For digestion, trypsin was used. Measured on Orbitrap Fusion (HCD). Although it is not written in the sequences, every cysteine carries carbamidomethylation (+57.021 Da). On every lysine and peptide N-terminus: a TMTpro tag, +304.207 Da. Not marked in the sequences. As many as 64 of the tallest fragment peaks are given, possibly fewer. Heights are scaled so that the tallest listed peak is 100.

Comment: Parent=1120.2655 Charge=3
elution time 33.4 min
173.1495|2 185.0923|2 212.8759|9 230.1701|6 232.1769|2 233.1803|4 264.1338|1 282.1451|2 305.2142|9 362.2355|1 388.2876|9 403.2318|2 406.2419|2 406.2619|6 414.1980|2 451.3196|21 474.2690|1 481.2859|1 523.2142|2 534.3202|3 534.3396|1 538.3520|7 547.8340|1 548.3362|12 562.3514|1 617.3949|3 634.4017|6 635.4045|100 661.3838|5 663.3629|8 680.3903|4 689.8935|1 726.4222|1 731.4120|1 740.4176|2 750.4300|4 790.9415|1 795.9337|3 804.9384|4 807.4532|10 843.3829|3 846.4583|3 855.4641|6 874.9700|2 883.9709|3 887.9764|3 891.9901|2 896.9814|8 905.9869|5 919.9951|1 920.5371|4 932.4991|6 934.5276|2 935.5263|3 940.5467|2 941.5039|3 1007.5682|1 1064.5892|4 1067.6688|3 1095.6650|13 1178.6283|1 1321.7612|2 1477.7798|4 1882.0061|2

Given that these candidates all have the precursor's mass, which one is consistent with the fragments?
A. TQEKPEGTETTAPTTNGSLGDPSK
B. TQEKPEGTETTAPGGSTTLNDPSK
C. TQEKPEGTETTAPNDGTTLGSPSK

Result: A, TQEKPEGTETTAPTTNGSLGDPSK.

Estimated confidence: firm
Annotated peaks: y1 at 451.3196; y2 at 538.3520; y3 at 635.4045; y4 at 750.4300; y5 at 807.4532; y6 at 920.5371; y7 at 1007.5682; y8 at 1064.5892; y9 at 1178.6283; y12 at 1477.7798; b1 at 406.2619; b2 at 534.3202; b3 at 663.3629; b4 at 1095.6650; b4++ at 548.3362; b6 at 1321.7612; b6++ at 661.3838; b7++ at 689.8935; b8++ at 740.4176; b9++ at 804.9384; b10++ at 855.4641; b11++ at 905.9869; b12 at 1882.0061; b12++ at 941.5039; y3-H2O at 617.3949; b8-H2O++ at 731.4120; b9-H2O++ at 795.9337; b10-H2O++ at 846.4583; b11-H2O++ at 896.9814; b12-H2O++ at 932.4991; a4 at 1067.6688; int. PS at 185.0923; int. PTTN at 414.1980; int. EK at 562.3514; intact tag at 305.2142